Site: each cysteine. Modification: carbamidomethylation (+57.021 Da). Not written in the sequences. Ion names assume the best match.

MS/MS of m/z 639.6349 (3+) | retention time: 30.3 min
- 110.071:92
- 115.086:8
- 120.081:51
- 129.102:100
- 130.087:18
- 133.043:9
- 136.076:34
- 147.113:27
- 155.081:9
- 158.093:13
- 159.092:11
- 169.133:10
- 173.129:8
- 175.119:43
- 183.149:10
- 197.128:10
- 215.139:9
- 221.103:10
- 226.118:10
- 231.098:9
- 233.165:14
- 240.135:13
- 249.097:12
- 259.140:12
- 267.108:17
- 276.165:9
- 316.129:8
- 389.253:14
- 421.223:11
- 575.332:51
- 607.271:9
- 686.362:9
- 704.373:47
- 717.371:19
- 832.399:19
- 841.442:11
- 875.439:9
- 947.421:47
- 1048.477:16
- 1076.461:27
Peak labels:
175.12,y1 +R
276.17,y2 +T
389.25,y3 +I
575.33,y4 +W
704.37,y5 +E
841.44,y6 +H
421.22,y6²⁺
717.37,b6
832.40,b7 +D
947.42,b8 +D
1076.46,b9 +E
607.27,b10²⁺ +H
158.09,y1-NH3
259.14,y2-NH3
686.36,y5-H2O
233.17,a2
1048.48,a9
197.13,int(IT-H2O)
215.14,int(IT)
249.10,int(EH-H2O)
267.11,int(EH)
316.13,int(EW)
110.07,imm H
120.08,imm F
159.09,imm W
Peptide call: FLRNADDDEHEWITR (secure)
Modifications: none
Calculated monoisotopic mass: 1915.8813 Da
Precursor mass error: +0.8 ppm
Explained intensity: 67%
Backbone bonds with an ion: 9 of 14
Residues whose order the peaks leave open: F1-D6

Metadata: Experimental condition: run type: standard. Fragmentation type: HCD. Material: synthetic peptides.